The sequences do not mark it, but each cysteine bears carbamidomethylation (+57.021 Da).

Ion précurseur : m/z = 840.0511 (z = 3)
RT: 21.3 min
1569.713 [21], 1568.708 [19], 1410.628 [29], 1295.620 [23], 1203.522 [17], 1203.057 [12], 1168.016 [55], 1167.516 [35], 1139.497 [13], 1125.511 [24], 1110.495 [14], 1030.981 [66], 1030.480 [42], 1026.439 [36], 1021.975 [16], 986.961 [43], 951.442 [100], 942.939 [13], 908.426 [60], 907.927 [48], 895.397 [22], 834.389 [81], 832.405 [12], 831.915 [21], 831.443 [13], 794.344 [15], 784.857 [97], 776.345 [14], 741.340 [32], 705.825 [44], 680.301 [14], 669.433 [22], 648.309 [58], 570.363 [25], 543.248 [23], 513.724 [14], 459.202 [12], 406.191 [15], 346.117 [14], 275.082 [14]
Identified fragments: 406.191 y3, 543.248 y4, 680.301 y5, 794.344 y6, 895.397 y7, 1026.439 y8, 513.724 y8^2, 1125.511 y9, 1295.620 y11, 648.309 y11^2, 1410.628 y12, 705.825 y12^2, 741.340 y13^2, 1568.708 y14, 784.857 y14^2, 834.389 y15^2, 907.927 y16^2, 951.442 y17^2, 986.961 y18^2, 1030.480 y19^2, 1110.495 y20^2, 1167.516 y22^2, 459.202 b5, 776.345 y14-NH3^2, 942.939 y17-NH3^2, 1021.975 y19-NH3^2, 275.082 GGC internal, 346.117 AGGC internal, 908.426 y16^2+i, 1030.981 y19^2+i, 1168.016 y22^2+i, 1569.713 y14+i
Hits:
  LAGGCSASFVSAN(deam)GLVMTNHHCAR (prob. 0.99)
Error: +0.1 ppm; Bonds covered: 18 of 23; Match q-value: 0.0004; Source protein: Dipeptidyl-peptidase (MXAN_3774, Q1D5W7); Location: 73-96; Observed mass: 2517.131 Da

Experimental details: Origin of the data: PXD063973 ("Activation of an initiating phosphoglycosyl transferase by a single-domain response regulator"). In terms of species, the sample is from Myxococcus xanthus DK 1622. Recorded for this sample: strain: DK1622 background; material: cells. For digestion, trypsin was used. The fragmentation method was HCD, and the measurements were made on Orbitrap Exploris 480.